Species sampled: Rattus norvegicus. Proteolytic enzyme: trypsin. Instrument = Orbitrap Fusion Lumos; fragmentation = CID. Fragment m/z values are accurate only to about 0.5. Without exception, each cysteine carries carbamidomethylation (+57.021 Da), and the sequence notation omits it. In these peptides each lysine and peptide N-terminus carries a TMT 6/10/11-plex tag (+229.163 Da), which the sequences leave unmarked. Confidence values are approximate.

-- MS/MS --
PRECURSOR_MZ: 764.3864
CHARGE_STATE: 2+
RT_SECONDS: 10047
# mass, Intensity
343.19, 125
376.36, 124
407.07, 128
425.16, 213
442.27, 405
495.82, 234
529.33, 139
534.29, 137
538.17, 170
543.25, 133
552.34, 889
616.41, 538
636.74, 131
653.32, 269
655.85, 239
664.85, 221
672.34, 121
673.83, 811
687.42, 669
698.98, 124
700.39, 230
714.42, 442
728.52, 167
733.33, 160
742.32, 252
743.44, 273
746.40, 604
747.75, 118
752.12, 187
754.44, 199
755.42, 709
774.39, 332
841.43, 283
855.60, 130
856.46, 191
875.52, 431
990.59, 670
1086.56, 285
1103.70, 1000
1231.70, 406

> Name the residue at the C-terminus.
Tyrosine, Y.

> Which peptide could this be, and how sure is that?
IVSSASTDLQDY - very high, 99%

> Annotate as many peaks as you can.
y3 (425.16); y4 (538.17); y5 (653.32); y6 (754.44); y7 (841.43); y10 (1086.56); b1 (343.19); b2 (442.27); b3 (529.33); b4 (616.41); b5 (687.42); b6 (774.39); b7 (875.52); b8 (990.59); b9 (1103.70); b10 (1231.70); precursor-H2O^2 (755.42)